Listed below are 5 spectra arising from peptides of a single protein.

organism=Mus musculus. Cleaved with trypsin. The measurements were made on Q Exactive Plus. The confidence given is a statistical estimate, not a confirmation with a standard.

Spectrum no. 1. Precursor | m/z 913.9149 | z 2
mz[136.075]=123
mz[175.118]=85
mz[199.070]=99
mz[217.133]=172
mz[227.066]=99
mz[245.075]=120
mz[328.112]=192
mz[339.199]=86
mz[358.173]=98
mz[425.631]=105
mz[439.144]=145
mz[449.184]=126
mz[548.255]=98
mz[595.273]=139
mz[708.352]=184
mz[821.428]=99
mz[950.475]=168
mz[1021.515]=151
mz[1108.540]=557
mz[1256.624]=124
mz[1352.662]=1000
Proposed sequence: EDTEPFSAELLSAMMR 99%
Fragment matches: 175.118: y1; 227.066: b2-H2O; 245.075: b2; 328.112: b3-H2O; 595.273: y5; 708.352: y6; 821.428: y7; 950.475: y8; 1021.515: y9; 1108.540: y10; 1352.662: y12

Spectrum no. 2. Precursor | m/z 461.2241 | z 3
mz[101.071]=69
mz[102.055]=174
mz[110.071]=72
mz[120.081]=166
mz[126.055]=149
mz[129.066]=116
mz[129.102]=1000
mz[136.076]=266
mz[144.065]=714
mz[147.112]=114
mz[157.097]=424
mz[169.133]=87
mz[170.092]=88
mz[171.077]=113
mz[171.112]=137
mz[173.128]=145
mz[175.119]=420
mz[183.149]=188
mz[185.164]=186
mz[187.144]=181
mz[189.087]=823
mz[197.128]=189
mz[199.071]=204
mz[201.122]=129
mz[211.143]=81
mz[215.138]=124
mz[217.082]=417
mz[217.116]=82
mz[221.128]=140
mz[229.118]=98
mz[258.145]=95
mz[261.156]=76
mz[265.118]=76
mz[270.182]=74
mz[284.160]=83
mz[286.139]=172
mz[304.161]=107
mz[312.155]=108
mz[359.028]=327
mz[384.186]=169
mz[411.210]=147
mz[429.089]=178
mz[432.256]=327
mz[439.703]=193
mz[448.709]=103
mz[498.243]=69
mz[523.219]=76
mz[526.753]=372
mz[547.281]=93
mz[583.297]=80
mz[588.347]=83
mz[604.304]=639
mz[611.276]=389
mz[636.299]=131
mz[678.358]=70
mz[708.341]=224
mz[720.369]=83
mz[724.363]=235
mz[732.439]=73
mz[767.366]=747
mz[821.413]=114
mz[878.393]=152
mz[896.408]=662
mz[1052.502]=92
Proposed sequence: DTLGVEYGDKER 99%
Fragment matches: 102.055: imm E; 129.102: int. GV-CO; 136.076: imm Y; 157.097: int. GV; 171.112: int. LG; 175.119: y1; 187.144: int. TL-CO; 189.087: a2; 197.128: int. TL-H2O; 199.071: b2-H2O; 201.122: int. VE-CO; 215.138: int. TL; 217.082: b2; 229.118: int. VE; 258.145: int. KE; 270.182: int. LGV; 286.139: int. GVE; 304.161: y2; 312.155: b3-H2O; 384.186: y6++; 432.256: y3; 439.703: y7-H2O++; 448.709: y7++; 498.243: y8++; 526.753: y9++; 547.281: y4; 583.297: y10++; 604.304: y5; 767.366: y6; 878.393: y7-H2O; 896.408: y7; 1052.502: y9

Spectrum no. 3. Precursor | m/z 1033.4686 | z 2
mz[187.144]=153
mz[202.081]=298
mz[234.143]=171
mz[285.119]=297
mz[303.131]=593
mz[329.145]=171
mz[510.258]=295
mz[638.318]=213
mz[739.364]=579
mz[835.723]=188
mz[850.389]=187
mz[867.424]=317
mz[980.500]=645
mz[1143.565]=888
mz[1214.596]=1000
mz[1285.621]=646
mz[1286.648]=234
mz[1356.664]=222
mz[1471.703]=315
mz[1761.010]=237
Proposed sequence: SNTYEDAAAYIQTQFESK 99%
Fragment matches: 202.081: b2; 234.143: y2; 285.119: b3-H2O; 303.131: b3; 329.145: int. DAAA; 510.258: y4; 638.318: y5; 739.364: y6; 850.389: y7-NH3; 867.424: y7; 980.500: y8; 1143.565: y9; 1214.596: y10; 1285.621: y11; 1356.664: y12; 1471.703: y13

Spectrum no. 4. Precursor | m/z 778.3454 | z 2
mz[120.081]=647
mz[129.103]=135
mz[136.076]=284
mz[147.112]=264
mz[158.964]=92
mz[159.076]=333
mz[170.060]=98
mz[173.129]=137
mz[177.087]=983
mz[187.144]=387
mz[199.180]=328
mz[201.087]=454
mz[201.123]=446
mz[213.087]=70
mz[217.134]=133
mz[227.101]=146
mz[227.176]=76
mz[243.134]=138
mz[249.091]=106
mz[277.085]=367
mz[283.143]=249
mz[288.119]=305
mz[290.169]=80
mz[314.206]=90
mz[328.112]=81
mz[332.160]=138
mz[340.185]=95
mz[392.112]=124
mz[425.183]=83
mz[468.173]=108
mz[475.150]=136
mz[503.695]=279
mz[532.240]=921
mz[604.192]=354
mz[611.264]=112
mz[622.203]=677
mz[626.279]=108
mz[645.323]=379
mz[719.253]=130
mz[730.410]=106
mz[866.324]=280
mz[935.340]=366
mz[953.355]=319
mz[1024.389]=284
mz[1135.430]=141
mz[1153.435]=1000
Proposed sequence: M[+15.9949]EDTEPFSAELLSA 99%
Fragment matches: 120.081: imm F; 159.076: y2-H2O; 173.129: int. LS-CO; 177.087: y2; 199.180: int. LL-CO; 201.087: int. AE; 201.123: int. LS; 213.087: b2-CH4SO; 227.101: int. EP; 227.176: int. LL; 243.134: int. EL; 249.091: a2; 277.085: b2; 288.119: int. SAE; 290.169: y3; 314.206: int. LLS; 328.112: b3-CH4SO; 332.160: int. PFS; 392.112: b3; 475.150: b4-H2O; 532.240: int. PFSAE; 604.192: b5-H2O; 622.203: b5; 645.323: int. PFSAEL; 719.253: b6; 866.324: b7; 935.340: b8-H2O; 953.355: b8; 1024.389: b9; 1135.430: b10-H2O; 1153.435: b10

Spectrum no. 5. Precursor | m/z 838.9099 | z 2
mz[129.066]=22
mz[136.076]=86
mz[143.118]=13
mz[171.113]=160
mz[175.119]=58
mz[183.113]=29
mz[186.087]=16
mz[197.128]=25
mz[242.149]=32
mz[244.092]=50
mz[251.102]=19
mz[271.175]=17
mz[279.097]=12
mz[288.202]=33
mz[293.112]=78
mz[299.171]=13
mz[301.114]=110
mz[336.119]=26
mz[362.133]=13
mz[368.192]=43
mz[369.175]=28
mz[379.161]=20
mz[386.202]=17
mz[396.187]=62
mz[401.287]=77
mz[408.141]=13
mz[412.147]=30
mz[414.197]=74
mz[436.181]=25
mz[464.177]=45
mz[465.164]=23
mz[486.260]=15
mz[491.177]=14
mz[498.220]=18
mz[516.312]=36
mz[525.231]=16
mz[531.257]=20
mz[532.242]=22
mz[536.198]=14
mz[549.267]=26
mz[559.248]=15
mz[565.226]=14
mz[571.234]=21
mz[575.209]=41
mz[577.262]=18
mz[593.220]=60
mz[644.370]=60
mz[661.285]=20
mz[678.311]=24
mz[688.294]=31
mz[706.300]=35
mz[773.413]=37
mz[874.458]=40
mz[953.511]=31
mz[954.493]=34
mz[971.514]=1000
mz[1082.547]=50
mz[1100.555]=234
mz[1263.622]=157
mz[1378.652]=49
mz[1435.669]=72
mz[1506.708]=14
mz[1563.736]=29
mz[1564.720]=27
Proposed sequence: IGAGDYQ[+0.9840]PTEQDILR 99%
Fragment matches: 129.066: int. GA; 136.076: imm Y; 143.118: a2; 171.113: b2; 175.119: y1; 186.087: int. GAG; 242.149: b3; 244.092: int. QD; 251.102: int. DY-CO; 271.175: y2-NH3; 279.097: int. DY; 288.202: y2; 293.112: int. YQ[+0.9840]; 299.171: b4; 301.114: int. GAGD; 336.119: int. GDY; 386.202: a5; 396.187: b5-H2O; 401.287: y3; 408.141: int. DYQ[+0.9840]; 414.197: b5; 465.164: int. GDYQ[+0.9840]; 486.260: y8++; 516.312: y4; 549.267: a6; 559.248: b6-H2O; 571.234: int. PTEQD; 577.262: b6; 644.370: y5; 678.311: a7; 688.294: b7-H2O; 706.300: b7; 773.413: y6; 874.458: y7; 953.511: y8-H2O; 954.493: y8-NH3; 971.514: y8; 1082.547: y9-H2O; 1100.555: y9; 1263.622: y10; 1378.652: y11; 1435.669: y12; 1506.708: y13; 1563.736: y14

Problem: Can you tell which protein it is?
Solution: Guanine nucleotide-binding protein G(o) subunit alpha (Gnao1, P18872).

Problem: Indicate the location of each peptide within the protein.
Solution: DTLGVEYGDKER (89-100), MEDTEPFSAELLSA (114-127), EDTEPFSAELLSAMMR (115-130), IGAGDYQPTEQDILR (163-177), SNTYEDAAAYIQTQFESK (294-311).

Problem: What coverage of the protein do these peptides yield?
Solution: 18%, that is 62 of 354 residues.